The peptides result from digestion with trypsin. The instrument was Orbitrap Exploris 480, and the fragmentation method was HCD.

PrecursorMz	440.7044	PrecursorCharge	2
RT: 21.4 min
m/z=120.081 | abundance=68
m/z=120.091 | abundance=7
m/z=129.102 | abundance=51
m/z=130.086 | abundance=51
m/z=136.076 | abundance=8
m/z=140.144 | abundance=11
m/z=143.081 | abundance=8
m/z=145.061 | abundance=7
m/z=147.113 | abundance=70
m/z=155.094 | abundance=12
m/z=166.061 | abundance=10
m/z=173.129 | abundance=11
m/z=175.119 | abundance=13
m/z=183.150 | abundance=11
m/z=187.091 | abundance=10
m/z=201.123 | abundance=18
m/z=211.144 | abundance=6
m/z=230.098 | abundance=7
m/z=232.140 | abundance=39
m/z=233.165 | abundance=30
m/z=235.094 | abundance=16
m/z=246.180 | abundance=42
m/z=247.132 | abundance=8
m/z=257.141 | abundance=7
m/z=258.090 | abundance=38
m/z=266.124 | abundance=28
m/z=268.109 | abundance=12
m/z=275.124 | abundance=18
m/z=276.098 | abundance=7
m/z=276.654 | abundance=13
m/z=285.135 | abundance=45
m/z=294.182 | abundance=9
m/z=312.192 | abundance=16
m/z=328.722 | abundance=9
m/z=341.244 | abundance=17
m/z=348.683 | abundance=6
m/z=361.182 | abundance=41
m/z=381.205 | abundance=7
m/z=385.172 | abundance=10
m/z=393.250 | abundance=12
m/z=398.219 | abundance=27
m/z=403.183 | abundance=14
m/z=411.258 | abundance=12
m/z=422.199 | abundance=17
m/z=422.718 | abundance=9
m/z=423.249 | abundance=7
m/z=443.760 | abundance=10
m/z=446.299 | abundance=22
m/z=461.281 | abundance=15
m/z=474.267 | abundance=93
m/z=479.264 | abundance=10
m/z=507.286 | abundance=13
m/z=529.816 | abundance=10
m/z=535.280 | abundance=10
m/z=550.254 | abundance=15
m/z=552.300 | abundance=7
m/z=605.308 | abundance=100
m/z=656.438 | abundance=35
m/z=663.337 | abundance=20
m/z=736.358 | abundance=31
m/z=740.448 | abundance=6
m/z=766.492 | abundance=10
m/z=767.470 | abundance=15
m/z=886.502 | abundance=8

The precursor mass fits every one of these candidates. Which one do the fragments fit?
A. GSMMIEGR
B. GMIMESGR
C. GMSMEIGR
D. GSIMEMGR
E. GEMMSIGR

Option A: GSMMIEGR. The number of matched b and y ions is 7 for A, 2 for B, 5 for C, 4 for D and 2 for E.

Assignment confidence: 99%
Labelled peaks: 175.119 -> y1, 232.140 -> y2, 361.182 -> y3, 474.267 -> y4, 605.308 -> y5, 145.061 -> b2, 276.098 -> b3, 258.090 -> b3-H2O
Likely also present: IFHHQPLTVVK, 3+, precursor 440.26. Ions: 147.113 -> y1, 246.180 -> y2, 398.219 -> b3, 446.299 -> y4, 535.280 -> b4, 656.438 -> y6, 663.337 -> b5